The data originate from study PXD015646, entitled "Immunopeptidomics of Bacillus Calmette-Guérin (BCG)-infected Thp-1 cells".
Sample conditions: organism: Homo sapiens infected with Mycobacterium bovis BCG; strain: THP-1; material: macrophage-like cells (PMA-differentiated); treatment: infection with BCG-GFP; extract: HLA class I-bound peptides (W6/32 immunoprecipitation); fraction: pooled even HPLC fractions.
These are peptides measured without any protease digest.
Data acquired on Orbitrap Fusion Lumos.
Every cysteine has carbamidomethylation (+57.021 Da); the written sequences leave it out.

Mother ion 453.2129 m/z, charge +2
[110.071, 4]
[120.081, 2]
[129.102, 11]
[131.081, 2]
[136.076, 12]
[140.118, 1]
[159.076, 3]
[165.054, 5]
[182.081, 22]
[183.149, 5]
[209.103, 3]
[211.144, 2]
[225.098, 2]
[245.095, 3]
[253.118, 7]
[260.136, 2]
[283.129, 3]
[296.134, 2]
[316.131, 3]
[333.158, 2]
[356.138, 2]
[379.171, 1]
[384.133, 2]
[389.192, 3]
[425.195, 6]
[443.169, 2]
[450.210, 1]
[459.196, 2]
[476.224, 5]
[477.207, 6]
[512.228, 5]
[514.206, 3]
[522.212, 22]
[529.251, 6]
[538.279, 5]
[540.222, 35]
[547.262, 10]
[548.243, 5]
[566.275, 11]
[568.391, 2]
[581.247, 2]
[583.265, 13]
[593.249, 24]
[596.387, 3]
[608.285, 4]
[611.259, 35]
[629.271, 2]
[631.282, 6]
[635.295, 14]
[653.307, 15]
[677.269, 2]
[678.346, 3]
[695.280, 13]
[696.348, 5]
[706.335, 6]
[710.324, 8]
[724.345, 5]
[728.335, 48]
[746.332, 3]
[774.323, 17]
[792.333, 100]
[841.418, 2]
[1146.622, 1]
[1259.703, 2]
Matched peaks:
mz,ion
182.08,y1 +Y
253.12,y2 +A
477.21,y4 +HS
548.24,y5 +A
695.28,y6 +M[Oxidation]
792.33,y7 +P
211.14,b2 +LP
566.28,b5 +M[Oxidation]AH
653.31,b6 +S
724.35,b7 +A
459.20,y4-H2O
631.28,y6-CH4SO
677.27,y6-H2O
728.34,y7-CH4SO
774.32,y7-H2O
635.30,b6-H2O
706.34,b7-H2O
183.15,a2
538.28,a5
696.35,a7
131.08,internal SA-CO
159.08,internal SA
209.10,internal AH
225.10,internal HS
245.10,internal PM[Oxidation]
296.13,internal AHS
316.13,internal PM[Oxidation]A
356.14,internal M[Oxidation]AH
443.17,internal M[Oxidation]AHS
540.22,internal PM[Oxidation]AHS
611.26,internal PM[Oxidation]AHSA
110.07,imm. H
136.08,imm. Y
Putative peptide: LPM[Oxidation]AHSAY
Certainty: 99%
Alternatives: nothing close
Formula: C40H60N10O12S; Theoretical neutral mass: 904.4113 Da; Mass error: -0.0 ppm; Matched intensity: 71%; Bonds covered: 7 of 7; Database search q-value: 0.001; Protein match: Nonsense-mediated mRNA decay factor SMG8 (SMG8, Q8ND04); Protein positions: 504-511; Measured neutral mass: 904.411 Da; Order taken from the database: none